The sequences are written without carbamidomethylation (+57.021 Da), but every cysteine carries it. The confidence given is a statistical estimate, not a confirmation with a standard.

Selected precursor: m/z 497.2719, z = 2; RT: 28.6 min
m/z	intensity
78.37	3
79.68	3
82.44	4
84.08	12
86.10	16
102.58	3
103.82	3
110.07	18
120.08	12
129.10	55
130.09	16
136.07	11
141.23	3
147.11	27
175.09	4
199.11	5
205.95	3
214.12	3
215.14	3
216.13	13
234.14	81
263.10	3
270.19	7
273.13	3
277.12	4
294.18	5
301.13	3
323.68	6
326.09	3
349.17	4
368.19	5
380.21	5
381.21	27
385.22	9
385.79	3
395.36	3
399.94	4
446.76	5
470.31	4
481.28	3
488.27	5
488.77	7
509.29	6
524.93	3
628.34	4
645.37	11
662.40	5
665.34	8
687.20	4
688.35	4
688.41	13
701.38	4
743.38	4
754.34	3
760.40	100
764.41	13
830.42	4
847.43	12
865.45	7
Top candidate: LRDIFDSK (confidence 0.99)
PTMs: none; Formula: C44H72N12O14; Intensity explained: 64%; Backbone bonds with an ion: 5 of 7; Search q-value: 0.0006; From protein: Transcription-repair-coupling factor (mfd, A0A2A6EEI1); Species: Prevotella intermedia
Labelled peaks:
78.37	3	?
79.68	3	?
82.44	4	?
84.08	12	imm(K-NH3)
86.10	16	imm(L/I)
102.58	3	?
103.82	3	?
110.07	18	?
120.08	12	imm(F)
129.10	55	y1-H2O
130.09	16	y1-NH3
136.07	11	?
141.23	3	?
147.11	27	y1
175.09	4	?
199.11	5	?
205.95	3	?
214.12	3	?
215.14	3	?
216.13	13	y2-H2O
234.14	81	y2
263.10	3	FD internal
270.19	7	b2
273.13	3	?
277.12	4	?
294.18	5	?
301.13	3	?
323.68	6	?
326.09	3	?
349.17	4	y3
368.19	5	b3-NH3
380.21	5	?
381.21	27	?
385.22	9	b3
385.79	3	?
395.36	3	?
399.94	4	?
446.76	5	?
470.31	4	?
481.28	3	b4-NH3
488.27	5	precursor-H2O^2+
488.77	7	?
509.29	6	?
524.93	3	?
628.34	4	b5-NH3
645.37	11	b5
662.40	5	?
665.34	8	?
687.20	4	?
688.35	4	?
688.41	13	?
701.38	4	?
743.38	4	b6-NH3
754.34	3	?
760.40	100	b6
764.41	13	?
830.42	4	?
847.43	12	b7
865.45	7	?

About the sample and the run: The sample derives from Prevotella intermedia ATCC 25611 = DSM 20706. Digestion was done with trypsin. The mass spectrometer used for acquisition was Orbitrap Fusion Lumos.